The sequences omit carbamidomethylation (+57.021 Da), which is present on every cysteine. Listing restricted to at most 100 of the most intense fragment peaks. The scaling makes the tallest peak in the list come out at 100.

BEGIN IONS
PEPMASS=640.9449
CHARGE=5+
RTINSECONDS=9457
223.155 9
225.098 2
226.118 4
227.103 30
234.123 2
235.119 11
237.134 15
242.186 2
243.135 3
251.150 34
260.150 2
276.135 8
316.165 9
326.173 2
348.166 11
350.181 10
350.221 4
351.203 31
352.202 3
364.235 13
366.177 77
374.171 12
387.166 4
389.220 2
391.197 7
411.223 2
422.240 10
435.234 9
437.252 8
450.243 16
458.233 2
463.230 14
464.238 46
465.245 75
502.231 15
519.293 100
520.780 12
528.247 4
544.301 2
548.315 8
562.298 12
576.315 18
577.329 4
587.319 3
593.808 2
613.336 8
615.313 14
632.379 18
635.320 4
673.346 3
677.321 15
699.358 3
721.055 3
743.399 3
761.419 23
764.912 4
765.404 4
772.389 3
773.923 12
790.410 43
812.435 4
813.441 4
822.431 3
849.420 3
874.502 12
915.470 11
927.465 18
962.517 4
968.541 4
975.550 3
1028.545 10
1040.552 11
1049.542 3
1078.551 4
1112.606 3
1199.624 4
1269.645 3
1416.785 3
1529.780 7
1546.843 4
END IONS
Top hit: DLHVPDLHIPEFQLPHLSHTIEIPAFGK
Est. probability: 99%
PTMs: none
Calculated mass: 3199.6819 Da
Intensity explained: 83%
Neutral mass: 3199.688 Da
Labelled peaks: 351.203 y3, 422.240 y4, 519.293 y5, 260.150 y5^2, 632.379 y6, 761.419 y7, 874.502 y8, 975.550 y9, 1112.606 y10, 1546.843 y14, 773.923 y14^2, 721.055 y19^3, 366.177 b3, 465.245 b4, 562.298 b5, 677.321 b6, 790.410 b7, 927.465 b8, 464.238 b8^2, 1040.552 b9, 520.780 b9^2, 764.912 y14-18^2, 765.404 y14-17^2, 348.166 b3-18, 437.252 a4, 223.155 internal LH-28, 225.098 internal SH, 227.103 internal PE, 235.119 internal PH, 237.134 internal HV, 243.135 internal IE, 251.150 internal LH, 276.135 internal FQ, 316.165 internal PAF, 326.173 internal PDL, 350.221 internal LHV, 364.235 internal LHI, 374.171 internal PEF, 389.220 internal FQL, 411.223 internal EIPA, 435.234 internal PHLS, 463.230 internal PDLH, 502.231 internal PEFQ, 576.315 internal PDLHI, 615.313 internal PEFQL, 673.346 internal PHLSHT

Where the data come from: Digestion: trypsin. Spectra from Q Exactive Plus.